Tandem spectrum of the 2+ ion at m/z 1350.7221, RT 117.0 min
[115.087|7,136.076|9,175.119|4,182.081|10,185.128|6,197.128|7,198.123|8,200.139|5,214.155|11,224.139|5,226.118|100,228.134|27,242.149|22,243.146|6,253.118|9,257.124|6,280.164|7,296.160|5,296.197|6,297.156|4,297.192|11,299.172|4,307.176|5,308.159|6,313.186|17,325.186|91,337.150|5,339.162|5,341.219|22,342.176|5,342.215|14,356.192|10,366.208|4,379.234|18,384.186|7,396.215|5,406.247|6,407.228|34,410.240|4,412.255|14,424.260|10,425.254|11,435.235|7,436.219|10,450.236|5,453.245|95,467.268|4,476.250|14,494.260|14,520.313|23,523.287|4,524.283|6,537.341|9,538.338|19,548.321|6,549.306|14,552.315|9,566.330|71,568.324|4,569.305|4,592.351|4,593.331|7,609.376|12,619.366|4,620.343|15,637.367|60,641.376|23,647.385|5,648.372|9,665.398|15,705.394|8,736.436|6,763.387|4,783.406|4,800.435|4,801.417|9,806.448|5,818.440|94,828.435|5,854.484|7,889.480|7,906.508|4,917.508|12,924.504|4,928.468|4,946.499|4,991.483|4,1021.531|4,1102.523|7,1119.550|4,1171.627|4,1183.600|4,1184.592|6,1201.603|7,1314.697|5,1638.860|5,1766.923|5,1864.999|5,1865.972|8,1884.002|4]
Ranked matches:
- QPVVLQGTTGGYLNNLQVPQVQLAY (99%)
Mods: none; Bonds covered: 13 of 24; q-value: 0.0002; Protein match: 56 kDa early-staged encapsulation-inducing protein (enp-2, Q9Y1W6); Location: 555-579; Protein's organism: Tenebrio molitor; Precursor neutral mass: 2699.430 Da
Fragment assignments: 136.076 (Y immonium); 182.081 (y1+); 185.128 (int(LA)); 197.128 (int(PV)); 198.123 (a2+); 200.139 (int(LN-CO)); 214.155 (int(LQ-CO)); 226.118 (b2+); 228.134 (int(LN)); 242.149 (int(LQ)); 253.118 (y2+); 296.197 (int(PVV)); 297.192 (a3+); 299.172 (int(LQG)); 307.176 (b3-H2O+); 308.159 (b3-NH3+); 313.186 (int(QLA)); 325.186 (b3+); 341.219 (int(VLQ)); 342.176 (int(LNN)); 356.192 (int(NLQ)); 406.247 (b4-H2O+); 407.228 (b4-NH3+); 412.255 (int(VQLA)); 424.260 (b4+); 453.245 (int(QVPQ)); 476.250 (y4-H2O+); 494.260 (y4+); 520.313 (b5-NH3+); 537.341 (b5+); 566.330 (int(PQVQL)); 593.331 (y5+); 637.367 (int(PQVQLA)); 647.385 (b6-H2O+); 648.372 (b6-NH3+); 665.398 (b6+); 705.394 (b7-NH3+); 801.417 (y7-NH3+); 806.448 (b8-NH3+); 818.440 (y7+); 906.508 (b9-H2O+); 917.508 (y8+); 924.504 (b9+); 1021.531 (b11-NH3+); 1183.600 (b12-H2O+); 1184.592 (b12-NH3+); 1314.697 (b13+); 1638.860 (b16-NH3+); 1766.923 (b17-NH3+); 1864.999 (b18-H2O+); 1865.972 (b18-NH3+)

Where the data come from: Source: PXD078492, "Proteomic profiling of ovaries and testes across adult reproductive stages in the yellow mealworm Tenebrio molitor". The sample under study is from Tenebrio molitor. Sample conditions: material: ovary; time: 1 days post-eclosion. Proteins were digested with trypsin. The instrument was Q Exactive HF, and the fragmentation method was HCD.